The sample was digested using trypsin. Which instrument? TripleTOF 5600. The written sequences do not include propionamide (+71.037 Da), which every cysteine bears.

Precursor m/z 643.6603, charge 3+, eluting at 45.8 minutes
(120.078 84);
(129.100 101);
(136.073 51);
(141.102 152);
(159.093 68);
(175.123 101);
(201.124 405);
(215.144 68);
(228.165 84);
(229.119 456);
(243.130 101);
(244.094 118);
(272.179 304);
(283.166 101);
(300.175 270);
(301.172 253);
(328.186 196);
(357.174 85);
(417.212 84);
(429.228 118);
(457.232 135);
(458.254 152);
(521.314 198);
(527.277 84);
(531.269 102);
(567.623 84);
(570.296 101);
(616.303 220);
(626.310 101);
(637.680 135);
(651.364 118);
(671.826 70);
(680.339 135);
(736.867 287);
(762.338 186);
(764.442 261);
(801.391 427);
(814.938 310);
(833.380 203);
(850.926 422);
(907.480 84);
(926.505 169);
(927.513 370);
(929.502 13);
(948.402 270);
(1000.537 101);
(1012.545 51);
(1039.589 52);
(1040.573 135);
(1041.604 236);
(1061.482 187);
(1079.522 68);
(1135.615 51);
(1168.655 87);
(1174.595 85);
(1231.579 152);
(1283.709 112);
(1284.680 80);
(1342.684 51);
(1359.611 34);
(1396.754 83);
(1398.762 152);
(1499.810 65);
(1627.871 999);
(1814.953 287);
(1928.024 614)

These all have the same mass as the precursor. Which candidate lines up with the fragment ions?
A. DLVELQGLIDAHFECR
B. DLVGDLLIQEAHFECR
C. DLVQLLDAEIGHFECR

A

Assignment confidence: fairly high
Fragment matches:
mz,ion
762.338,y5
833.380,y6 +A
948.402,y7 +D
1061.482,y8 +I
1231.579,y10 +GL
616.303,y10^2+
680.339,y11^2+ +Q
736.867,y12^2+ +L
801.391,y13^2+ +E
850.926,y14^2+ +V
567.623,y14^3+
907.480,y15^2+ +L
229.119,b2 +DL
328.186,b3 +V
457.232,b4 +E
671.826,y11-17^2+
201.124,a2
120.078,imm. F